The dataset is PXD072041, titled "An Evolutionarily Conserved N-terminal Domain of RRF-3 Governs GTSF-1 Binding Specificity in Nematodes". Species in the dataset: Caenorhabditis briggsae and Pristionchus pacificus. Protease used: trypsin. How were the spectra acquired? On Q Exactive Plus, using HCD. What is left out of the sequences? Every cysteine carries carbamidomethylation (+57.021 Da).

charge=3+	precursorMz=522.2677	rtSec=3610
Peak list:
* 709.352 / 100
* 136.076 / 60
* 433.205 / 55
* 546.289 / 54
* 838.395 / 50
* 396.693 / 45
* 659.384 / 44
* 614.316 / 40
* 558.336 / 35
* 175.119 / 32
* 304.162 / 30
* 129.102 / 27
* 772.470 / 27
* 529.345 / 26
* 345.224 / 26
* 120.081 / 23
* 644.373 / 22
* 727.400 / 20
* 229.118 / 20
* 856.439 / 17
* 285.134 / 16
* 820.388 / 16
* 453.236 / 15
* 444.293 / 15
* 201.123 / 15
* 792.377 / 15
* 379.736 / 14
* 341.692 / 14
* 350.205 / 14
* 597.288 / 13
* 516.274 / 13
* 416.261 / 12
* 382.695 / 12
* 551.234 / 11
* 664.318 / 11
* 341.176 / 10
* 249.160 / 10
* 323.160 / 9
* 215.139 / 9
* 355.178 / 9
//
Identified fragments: 175.119 -> y1, 304.162 -> y2, 433.205 -> y3, 546.289 -> y4, 709.352 -> y5, 355.178 -> y5++, 838.395 -> y6, 614.316 -> b5, 727.400 -> b6, 856.439 -> b7, 820.388 -> y6-H2O, 597.288 -> b5-NH3, 136.076 -> Imm-Y
Rank 1: IKEDQIEYLEER
Estimated probability: 99%
Modifications: none | Chemical formula: C68H109N17O25 | Monoisotopic mass: 1563.7781 Da | Intensity explained: 49% | Source protein: Heat shock protein 90 (WBGene00107635, A0A8R1YC69) | Protein's organism: Pristionchus pacificus | Neutral mass: 1563.781 Da